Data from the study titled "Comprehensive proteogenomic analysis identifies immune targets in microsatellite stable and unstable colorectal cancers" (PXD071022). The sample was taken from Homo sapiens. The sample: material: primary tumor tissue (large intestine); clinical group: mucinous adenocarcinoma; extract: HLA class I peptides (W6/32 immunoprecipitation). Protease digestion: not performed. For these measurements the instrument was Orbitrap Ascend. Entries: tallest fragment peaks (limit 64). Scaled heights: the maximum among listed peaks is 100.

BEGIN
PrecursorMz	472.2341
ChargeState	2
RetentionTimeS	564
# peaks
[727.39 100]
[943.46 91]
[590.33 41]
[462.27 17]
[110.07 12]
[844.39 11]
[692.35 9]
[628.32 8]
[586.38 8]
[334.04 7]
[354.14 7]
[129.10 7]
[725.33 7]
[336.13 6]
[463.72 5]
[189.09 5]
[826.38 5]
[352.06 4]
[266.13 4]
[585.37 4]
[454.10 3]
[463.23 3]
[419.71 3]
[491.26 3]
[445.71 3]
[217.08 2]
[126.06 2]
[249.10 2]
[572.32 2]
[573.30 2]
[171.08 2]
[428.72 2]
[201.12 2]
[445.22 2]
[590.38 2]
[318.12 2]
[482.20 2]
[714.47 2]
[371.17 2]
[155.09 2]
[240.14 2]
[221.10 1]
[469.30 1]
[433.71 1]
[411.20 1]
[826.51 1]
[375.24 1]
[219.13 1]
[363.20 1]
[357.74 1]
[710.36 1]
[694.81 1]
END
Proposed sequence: SEHQSRTV
P(correct): 0.99
Mods: none
Chemical formula: C37H62N14O15
Monoisotopic mass: 942.4519 Da
Precursor mass error: +1.8 ppm
Protein match: Protein unc-45 homolog A (UNC45A, Q9H3U1)
Residues: 224-231
Species: Homo sapiens
Stretches of unproven order: none
Fragment annotation: {"y2 +TV": 219.13, "y3 +R": 375.24, "y4 +S": 462.27, "y5 +Q": 590.33, "y6 +H": 727.39, "y7^2 +E": 428.72, "b2 +SE": 217.08, "b3 +H": 354.14, "b4 +Q": 482.20, "b6 +SR": 725.33, "b7 +T": 826.38, "y2-H2O": 201.12, "y5-H2O": 572.32, "y5-NH3": 573.30, "y6-NH3": 710.36, "y7-H2O^2": 419.71, "b3-H2O": 336.13, "a2": 189.09, "p-H2O^2": 463.23, "p-NH3^2": 463.72, "p": 943.46, "internal HQ": 266.13, "immonium H": 110.07}